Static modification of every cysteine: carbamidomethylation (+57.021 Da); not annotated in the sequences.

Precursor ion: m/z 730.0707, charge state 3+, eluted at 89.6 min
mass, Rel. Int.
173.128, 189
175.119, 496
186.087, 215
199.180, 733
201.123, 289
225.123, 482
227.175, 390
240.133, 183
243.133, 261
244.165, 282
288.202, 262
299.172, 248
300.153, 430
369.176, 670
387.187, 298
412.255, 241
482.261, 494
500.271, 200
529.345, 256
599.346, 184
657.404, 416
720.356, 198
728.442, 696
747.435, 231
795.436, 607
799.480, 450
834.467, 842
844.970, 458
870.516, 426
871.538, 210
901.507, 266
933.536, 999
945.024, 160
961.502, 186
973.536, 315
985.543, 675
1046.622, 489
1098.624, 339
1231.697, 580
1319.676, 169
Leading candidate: (ac)-SLGSLVTFDKLDAAAQQLIR
Certainty: near certain
Also possible: none
PTMs: acetylation on the N-terminus; Elemental formula: C97H162N26O31; Calculated mass: 2187.1899 Da; Precursor error: +0.2 ppm; Matched intensity: 67%; Source protein: Cytidine deaminase (A0A7M7IQ35); Protein's organism: Nasonia vitripennis; Precursor neutral mass: 2187.190 Da; Residues whose order the peaks leave open: S1-L2, T7-K10, Q17-L18
Fragment assignments: 173.13 internal SL-CO | 175.12 y_1+ | 199.18 internal LI-CO | 201.12 internal SL | 225.12 b_2-H2O+ | 227.18 internal LI | 243.13 b_2+ | 288.20 y_2+ | 300.15 b_3+ | 369.18 b_4-H2O+ | 387.19 b_4+ | 482.26 b_5-H2O+ | 500.27 b_5+ | 529.35 y_4+ | 599.35 b_6+ | 657.40 y_5+ | 728.44 y_6+ | 795.44 y_14++ | 799.48 y_7+ | 844.97 y_15++ | 870.52 y_8+ | 901.51 y_16++ | 945.02 y_17++ | 973.54 y_18++ | 985.54 y_9+ | 1098.62 y_10+

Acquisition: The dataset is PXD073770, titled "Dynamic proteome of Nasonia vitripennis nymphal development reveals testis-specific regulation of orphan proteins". The analysed material came from Nasonia vitripennis. Digestion was done with trypsin. Spectra were acquired on Q Exactive HF.